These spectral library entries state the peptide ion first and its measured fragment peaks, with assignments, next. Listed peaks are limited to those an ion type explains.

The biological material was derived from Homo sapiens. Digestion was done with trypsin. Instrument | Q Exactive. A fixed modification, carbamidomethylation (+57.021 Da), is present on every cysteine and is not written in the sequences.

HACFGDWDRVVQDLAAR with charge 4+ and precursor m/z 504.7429
1586.68; 90 b13 / 1568.66; 15 b13-H2O / 1500.75; 10 y13 / 1471.65; 10 b12 / 1443.73; 24 y12
1426.72; 11 y12-NH3 / 1343.60; 57 b11 / 1328.70; 53 y11 / 1325.59; 3 b11-H2O / 1315.59; 13 a11
1311.68; 27 y11-NH3 / 1244.53; 63 b10 / 1216.53; 20 a10 / 1145.45; 90 b9 / 1142.63; 39 y10
1127.45; 8 b9-H2O / 1125.60; 16 y10-NH3 / 1027.60; 12 y9 / 688.25; 31 b6 / 673.36; 14 y6
613.76; 3 b10-H2O²⁺ / 545.30; 74 y5 / 516.20; 10 b4 / 430.28; 50 y4 / 369.13; 28 b3
351.12; 10 b3-H2O / 328.18; 3 y6-H2O²⁺ / 317.19; 100 y3 / 300.17; 2 y3-NH3 / 246.16; 18 y2
244.09; 5 internal-QD / 229.13; 6 y2-NH3 / 209.10; 39 b2 / 181.11; 13 a2 / 175.12; 30 y1
159.09; 20 Imm-W / 158.09; 8 y1-NH3
Match confidence: confident, 99%